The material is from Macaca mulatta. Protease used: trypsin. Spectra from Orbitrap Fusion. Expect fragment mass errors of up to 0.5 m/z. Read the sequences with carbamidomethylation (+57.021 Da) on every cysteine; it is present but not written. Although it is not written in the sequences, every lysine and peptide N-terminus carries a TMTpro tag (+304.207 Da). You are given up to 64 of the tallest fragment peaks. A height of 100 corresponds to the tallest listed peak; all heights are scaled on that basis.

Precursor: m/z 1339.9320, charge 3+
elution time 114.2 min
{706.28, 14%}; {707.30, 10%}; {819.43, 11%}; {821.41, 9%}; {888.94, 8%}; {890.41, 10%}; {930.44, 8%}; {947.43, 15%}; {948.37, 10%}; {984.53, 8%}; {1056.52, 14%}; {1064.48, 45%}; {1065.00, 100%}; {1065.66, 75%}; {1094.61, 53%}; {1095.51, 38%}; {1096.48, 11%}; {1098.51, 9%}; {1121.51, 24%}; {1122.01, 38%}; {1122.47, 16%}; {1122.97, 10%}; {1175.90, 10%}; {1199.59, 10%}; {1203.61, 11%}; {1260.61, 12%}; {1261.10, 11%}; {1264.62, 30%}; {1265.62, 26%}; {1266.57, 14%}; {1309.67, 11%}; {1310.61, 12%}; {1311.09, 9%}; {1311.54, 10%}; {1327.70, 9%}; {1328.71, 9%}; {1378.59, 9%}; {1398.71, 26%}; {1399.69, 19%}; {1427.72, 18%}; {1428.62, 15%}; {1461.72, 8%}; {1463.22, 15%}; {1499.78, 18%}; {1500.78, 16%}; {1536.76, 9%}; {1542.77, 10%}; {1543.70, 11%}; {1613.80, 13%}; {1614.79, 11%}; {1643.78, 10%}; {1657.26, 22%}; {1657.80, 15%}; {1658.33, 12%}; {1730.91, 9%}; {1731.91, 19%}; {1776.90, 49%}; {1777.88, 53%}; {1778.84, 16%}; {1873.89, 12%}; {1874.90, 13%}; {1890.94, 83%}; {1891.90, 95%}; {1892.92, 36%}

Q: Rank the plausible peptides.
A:
#1 WESNYNTQATNYNPGDQSTDYGIFQINSHYW | firm

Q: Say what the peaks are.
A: 706.28 [y5], 819.43 [y6], 821.41 [b4], 947.43 [y7], 948.37 [y7 13C], 984.53 [b5], 1064.48 [y18(2+)], 1094.61 [y8], 1095.51 [y8 13C], 1098.51 [b6], 1121.51 [y19(2+)], 1199.59 [b7], 1264.62 [y10], 1265.62 [y10 13C], 1309.67 [b8-H2O], 1310.61 [y22(2+) or b8-NH3], 1327.70 [b8], 1328.71 [b8 13C], 1398.71 [b9], 1399.69 [b9 13C], 1427.72 [y11], 1428.62 [y11 13C], 1499.78 [b10], 1500.78 [b10 13C], 1542.77 [y12], 1543.70 [y12 13C], 1613.80 [b11], 1614.79 [b11 13C], 1643.78 [y13], 1730.91 [y14], 1776.90 [b12], 1777.88 [b12 13C], 1873.89 [b13-NH3], 1874.90 [b13-NH3 13C], 1890.94 [b13], 1891.90 [b13 13C]

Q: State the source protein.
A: Lysozyme C (LYZ, P30201), residues 52 to 82.